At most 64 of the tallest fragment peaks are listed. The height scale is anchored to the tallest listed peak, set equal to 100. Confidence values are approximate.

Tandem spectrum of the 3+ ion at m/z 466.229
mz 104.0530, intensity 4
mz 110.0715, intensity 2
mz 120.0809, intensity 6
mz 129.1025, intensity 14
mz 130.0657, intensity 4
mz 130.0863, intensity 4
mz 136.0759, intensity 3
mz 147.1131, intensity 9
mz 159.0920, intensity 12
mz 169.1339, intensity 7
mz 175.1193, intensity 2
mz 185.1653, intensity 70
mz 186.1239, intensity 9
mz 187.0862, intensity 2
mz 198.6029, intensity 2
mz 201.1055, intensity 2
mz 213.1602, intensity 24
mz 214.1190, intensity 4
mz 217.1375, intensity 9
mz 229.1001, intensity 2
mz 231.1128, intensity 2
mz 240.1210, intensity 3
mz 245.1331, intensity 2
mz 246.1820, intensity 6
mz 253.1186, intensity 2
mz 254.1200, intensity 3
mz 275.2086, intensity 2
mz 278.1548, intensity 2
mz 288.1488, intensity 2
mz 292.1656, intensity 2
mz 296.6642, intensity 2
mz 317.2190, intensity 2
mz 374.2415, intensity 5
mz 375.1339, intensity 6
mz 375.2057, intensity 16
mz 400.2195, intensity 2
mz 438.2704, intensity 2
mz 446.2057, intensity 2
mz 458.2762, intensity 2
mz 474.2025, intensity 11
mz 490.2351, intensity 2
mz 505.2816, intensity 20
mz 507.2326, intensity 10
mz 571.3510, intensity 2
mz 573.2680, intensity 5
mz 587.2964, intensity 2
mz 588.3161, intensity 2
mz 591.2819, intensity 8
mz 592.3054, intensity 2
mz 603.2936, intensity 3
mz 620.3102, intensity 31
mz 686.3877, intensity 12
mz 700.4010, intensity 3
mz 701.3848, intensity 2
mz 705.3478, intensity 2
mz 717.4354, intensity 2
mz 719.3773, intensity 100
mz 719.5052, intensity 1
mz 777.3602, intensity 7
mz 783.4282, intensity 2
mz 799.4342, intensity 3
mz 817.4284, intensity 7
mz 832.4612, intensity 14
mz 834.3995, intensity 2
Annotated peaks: y_1 +K = 147.1131 | y_2 +M = 278.1548 | y_3 +P = 375.2057 | y_4 +D = 490.2351 | y_5 +T = 591.2819 | y_6 +W = 777.3602 | b_5 = 507.2326 | b_5^2 = 254.1200 | b_6 +I = 620.3102 | y_1-18 = 129.1025 | y_1-17 = 130.0863 | y_5-18 = 573.2680 | b_6-17 = 603.2936 | Imm-M = 104.0530 | Imm-H = 110.0715 | Imm-W = 159.0920
Peptide call: PSHGQIWTDPMK, high
Formula: C62H93N17O18S
Observed mass: 1395.665 Da
Stretches of unproven order: P1-Q5

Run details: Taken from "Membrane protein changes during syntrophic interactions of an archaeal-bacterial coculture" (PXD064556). Species in the dataset: Nitratidesulfovibrio vulgaris str. Hildenborough and Methanococcus maripaludis S2. Digestion enzyme: trypsin. Recorded with HCD fragmentation (instrument: Orbitrap Exploris 480).